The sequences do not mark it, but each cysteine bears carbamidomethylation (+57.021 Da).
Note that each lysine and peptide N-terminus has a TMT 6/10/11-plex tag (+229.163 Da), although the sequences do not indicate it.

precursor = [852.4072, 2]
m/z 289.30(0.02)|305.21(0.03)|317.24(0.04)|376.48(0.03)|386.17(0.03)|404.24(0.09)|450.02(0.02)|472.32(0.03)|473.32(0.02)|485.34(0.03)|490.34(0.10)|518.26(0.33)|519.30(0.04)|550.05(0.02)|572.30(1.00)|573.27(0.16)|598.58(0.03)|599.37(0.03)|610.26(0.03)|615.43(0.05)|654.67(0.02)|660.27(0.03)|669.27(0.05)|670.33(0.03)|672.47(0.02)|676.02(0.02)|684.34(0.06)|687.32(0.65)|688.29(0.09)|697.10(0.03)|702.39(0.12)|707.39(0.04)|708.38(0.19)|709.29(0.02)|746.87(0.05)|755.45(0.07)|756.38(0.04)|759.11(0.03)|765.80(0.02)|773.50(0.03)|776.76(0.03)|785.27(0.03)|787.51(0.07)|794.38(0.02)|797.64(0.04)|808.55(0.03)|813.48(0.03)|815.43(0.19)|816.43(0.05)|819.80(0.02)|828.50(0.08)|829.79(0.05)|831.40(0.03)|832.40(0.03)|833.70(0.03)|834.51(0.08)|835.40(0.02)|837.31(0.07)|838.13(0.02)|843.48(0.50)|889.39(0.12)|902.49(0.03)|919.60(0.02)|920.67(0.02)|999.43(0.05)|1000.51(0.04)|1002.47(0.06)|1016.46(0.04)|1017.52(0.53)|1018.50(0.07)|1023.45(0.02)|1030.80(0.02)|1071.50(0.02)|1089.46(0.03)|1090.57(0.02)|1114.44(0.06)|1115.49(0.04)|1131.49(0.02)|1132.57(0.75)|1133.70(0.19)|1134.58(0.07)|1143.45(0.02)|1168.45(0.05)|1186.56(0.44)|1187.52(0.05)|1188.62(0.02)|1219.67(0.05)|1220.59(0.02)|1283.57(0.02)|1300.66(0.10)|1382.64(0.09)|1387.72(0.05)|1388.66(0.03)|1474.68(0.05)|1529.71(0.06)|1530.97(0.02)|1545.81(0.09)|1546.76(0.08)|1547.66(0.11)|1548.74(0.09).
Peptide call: SSNPSISDDSYFR [confident]
Mods: only the fixed ones | Share of listed intensity explained: 74% | Backbone bonds with an ion: 12 of 12 | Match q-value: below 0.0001 | From protein: SURP and G-patch domain-containing protein 2 (SUGP2, Q8IX01) | Residues: 92-104 | Protein's organism: Homo sapiens | Observed mass: 1702.800 Da | Order not shown by the fragments: none
Identified fragments: 289.30 (a1); 305.21 (y2-17); 317.24 (b1); 386.17 (b2-18); 404.24 (b2); 485.34 (y3); 490.34 (a3); 518.26 (b3); 519.30 (b3 M+1); 572.30 (y4); 573.27 (y4 M+1); 615.43 (b4); 669.27 (y5-18); 684.34 (b5-18); 687.32 (y5); 688.29 (y5 M+1); 702.39 (b5); 787.51 (a6); 815.43 (b6); 816.43 (b6 M+1); 843.48 (precursor-18^2); 889.39 (y7); 902.49 (b7); 999.43 (b8-18); 1002.47 (y8); 1017.52 (b8); 1018.50 (b8 M+1); 1071.50 (y9-18); 1089.46 (y9); 1090.57 (y9 M+1); 1114.44 (b9-18); 1132.57 (b9); 1133.70 (b9 M+1); 1168.45 (y10-18); 1186.56 (y10); 1187.52 (y10 M+1); 1219.67 (b10); 1220.59 (b10 M+1); 1283.57 (y11-17); 1300.66 (y11); 1382.64 (b11); 1387.72 (y12); 1388.66 (y12 M+1); 1529.71 (b12)

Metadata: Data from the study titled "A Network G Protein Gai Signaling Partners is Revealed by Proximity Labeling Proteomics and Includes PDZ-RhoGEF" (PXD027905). The sample is from Homo sapiens. The proteins had been digested by trypsin. Spectra were recorded on Orbitrap Fusion using CID fragmentation. MS2 resolution: low (0.5 m/z tolerance).